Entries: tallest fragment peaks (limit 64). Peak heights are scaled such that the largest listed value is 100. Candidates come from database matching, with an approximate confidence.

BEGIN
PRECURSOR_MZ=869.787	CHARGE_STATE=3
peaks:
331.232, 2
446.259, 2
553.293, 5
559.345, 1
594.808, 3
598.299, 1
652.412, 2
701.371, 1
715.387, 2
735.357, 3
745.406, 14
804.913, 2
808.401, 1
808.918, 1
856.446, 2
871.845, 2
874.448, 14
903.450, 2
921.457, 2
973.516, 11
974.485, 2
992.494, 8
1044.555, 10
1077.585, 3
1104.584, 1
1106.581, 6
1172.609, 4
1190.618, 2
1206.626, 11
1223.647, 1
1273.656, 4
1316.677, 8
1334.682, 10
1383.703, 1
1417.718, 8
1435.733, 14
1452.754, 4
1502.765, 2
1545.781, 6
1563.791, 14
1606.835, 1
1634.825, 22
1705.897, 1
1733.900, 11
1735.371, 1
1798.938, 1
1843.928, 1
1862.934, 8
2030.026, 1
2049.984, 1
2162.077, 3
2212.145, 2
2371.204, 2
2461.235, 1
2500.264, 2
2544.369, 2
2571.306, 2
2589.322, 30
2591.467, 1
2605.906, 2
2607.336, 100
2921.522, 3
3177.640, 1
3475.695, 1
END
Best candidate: HVM(+15.99)TLHVSALTQTQAVEGEIDLAK
Match probability: 0.99
PTMs: oxidation on M3; Elemental formula: C112H187N31O38S; Monoisotopic mass: 2606.3374 Da; Intensity explained: 80%; Cleavages seen: 17 of 23; Protein match: DNA replication licensing factor MCM5 (Mcm5, P49718); Taxon: Mus musculus; Measured neutral mass: 2606.339 Da; Stretches of unproven order: H1-V2, M3-L5, V7-S8, G18-E19, L22-A23
Annotation:
| m/z | ion |
|---|---|
| 331.232 | y3 |
| 446.259 | y4 |
| 559.345 | y5 |
| 745.406 | y7 |
| 874.448 | y8 |
| 973.516 | y9 |
| 1044.555 | y10 |
| 1172.609 | y11 |
| 1273.656 | y12 |
| 1502.765 | y14 |
| 2371.204 | y22 |
| 598.299 | b5 |
| 735.357 | b6 |
| 921.457 | b8 |
| 992.494 | b9 |
| 553.293 | b10++ |
| 1206.626 | b11 |
| 1334.682 | b12 |
| 1435.733 | b13 |
| 1563.791 | b14 |
| 1634.825 | b15 |
| 1733.900 | b16 |
| 1862.934 | b17 |
| 2162.077 | b20 |
| 2461.235 | b23 |
| 856.446 | y8-H2O |
| 1383.703 | y13-H2O |
| 903.450 | b8-H2O |
| 974.485 | b9-H2O |
| 594.808 | b11-H2O++ |
| 1316.677 | b12-H2O |
| 1417.718 | b13-H2O |
| 1545.781 | b14-H2O |
| 808.918 | b15-H2O++ |
| 1798.938 | b17-CH4SO |
| 1606.835 | a15 |
| 1705.897 | a16 |
| 2607.336 | precursor |

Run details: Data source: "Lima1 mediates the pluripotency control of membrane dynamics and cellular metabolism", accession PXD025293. The origin of the sample is Mus musculus. Sample details: treatment: proximity-dependent biotinylation of Lima1 interactors; extract: anti-biotin antibody enrichment of biotinylated peptides. Digestion of the proteins employed trypsin. Instrument used: timsTOF Pro. Where isotope peaks gave a fragment's charge, it was converted to its singly charged m/z.